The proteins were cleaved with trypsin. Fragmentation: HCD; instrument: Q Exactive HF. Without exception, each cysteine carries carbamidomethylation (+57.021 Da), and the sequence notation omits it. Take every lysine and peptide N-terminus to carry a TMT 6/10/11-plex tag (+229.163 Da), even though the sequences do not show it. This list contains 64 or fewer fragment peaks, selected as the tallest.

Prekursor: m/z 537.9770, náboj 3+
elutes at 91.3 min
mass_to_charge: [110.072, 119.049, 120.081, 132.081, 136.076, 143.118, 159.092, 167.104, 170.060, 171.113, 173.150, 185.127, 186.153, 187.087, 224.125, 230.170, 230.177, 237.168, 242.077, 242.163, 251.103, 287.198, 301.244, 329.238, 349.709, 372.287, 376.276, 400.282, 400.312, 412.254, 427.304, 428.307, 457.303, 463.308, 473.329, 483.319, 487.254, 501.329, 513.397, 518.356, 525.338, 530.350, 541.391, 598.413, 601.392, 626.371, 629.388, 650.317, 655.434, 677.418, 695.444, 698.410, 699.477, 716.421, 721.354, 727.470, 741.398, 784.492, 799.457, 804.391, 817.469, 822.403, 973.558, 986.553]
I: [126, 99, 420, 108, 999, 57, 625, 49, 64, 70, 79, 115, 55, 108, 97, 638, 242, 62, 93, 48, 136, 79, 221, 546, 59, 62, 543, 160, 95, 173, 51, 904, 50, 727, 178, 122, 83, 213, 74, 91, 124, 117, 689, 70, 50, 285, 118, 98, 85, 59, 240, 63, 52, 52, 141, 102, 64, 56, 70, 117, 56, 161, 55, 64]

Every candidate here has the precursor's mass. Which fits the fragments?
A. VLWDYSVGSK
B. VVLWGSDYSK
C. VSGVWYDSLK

Answer: B

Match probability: 99%
What each peak is:
- 376.276: y1
- 463.308: y2
- 626.371: y3
- 741.398: y4
- 329.238: b1
- 428.307: b2
- 541.391: b3
- 727.470: b4
- 784.492: b5
- 986.553: b7
- 301.244: a1
- 400.312: a2
- 513.397: a3
- 699.477: a4
- 251.103: int YS
- 136.076: imm Y
- 159.092: imm W
- 230.170: whole tag